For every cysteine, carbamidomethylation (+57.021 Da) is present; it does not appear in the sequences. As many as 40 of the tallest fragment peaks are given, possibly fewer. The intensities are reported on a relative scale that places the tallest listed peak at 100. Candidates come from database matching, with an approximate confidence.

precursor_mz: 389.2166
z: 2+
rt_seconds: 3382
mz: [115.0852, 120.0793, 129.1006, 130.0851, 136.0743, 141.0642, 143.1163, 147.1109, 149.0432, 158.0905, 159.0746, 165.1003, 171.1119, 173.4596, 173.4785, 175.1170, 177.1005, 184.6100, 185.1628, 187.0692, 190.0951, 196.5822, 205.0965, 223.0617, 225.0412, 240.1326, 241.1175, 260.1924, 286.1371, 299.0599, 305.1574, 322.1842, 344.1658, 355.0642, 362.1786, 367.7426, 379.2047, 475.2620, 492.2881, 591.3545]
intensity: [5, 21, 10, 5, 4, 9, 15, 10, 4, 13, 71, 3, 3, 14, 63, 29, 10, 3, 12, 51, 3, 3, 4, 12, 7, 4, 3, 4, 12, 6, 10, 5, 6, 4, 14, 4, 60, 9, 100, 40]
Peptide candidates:
1. DAVLGFR - 99%
Calculated monoisotopic mass: 776.4181 Da
Cleavages seen: 5 of 6
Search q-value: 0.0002
Stretches of unproven order: D1-A2
Interpreted peaks: y4 492.2881, a2 159.0746, y3 379.2047, b2 187.0692, y5 591.3545, y1 175.1170, imm(F) 120.0793, int(AV-28) 143.1163, y3-17 362.1786, y1-17 158.0905, b3 286.1371, y2-17 305.1574, int(GF-28) 177.1005, y4-17 475.2620, y2 322.1842, int(GF) 205.0965, int(AV) 171.1119

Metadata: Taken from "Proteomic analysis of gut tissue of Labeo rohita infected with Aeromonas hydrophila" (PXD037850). The material is from Labeo rohita. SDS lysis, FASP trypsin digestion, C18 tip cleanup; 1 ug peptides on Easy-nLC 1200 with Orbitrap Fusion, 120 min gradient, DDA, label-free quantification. Experimental condition: material: intestine tissue; treatment: vehicle (PBS injection); time: 48 hours post infection. Protein digestion was performed with trypsin. The peptide ions were fragmented by HCD; the mass spectrometer was Orbitrap Fusion.